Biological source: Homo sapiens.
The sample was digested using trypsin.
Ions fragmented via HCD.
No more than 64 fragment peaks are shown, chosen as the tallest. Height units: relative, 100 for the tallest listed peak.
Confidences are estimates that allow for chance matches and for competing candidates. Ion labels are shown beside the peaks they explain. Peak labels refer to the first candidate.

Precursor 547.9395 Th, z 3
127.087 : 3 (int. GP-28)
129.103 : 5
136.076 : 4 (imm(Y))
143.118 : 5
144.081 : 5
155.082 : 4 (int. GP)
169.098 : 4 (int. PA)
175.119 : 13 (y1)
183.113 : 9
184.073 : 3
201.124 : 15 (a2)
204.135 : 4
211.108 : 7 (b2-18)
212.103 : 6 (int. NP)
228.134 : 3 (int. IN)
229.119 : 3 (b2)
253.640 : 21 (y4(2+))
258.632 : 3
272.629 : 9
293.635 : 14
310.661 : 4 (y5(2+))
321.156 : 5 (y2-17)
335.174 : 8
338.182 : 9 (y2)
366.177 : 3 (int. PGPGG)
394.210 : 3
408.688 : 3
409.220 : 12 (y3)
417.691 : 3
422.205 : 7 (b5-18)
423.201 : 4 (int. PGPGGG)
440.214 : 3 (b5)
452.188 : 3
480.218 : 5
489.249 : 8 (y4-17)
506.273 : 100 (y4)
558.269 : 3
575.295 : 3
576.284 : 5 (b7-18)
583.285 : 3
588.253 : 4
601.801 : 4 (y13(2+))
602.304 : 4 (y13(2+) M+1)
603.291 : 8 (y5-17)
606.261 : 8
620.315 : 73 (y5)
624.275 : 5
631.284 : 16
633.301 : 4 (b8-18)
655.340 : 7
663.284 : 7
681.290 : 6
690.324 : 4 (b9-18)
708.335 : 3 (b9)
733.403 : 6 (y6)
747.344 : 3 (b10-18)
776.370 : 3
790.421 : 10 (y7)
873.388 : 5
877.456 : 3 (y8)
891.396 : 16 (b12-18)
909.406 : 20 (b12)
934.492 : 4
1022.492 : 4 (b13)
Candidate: EVGPGPGGGGSGINPAYR
Est. probability: 99%
Alternative assignments: -
Molecular formula: C70H108N22O24 | Calculated mass: 1640.7907 Da | Error: +3.6 ppm | Explained intensity: 73% | Cleavages seen: 11 of 17 | Taxon: Homo sapiens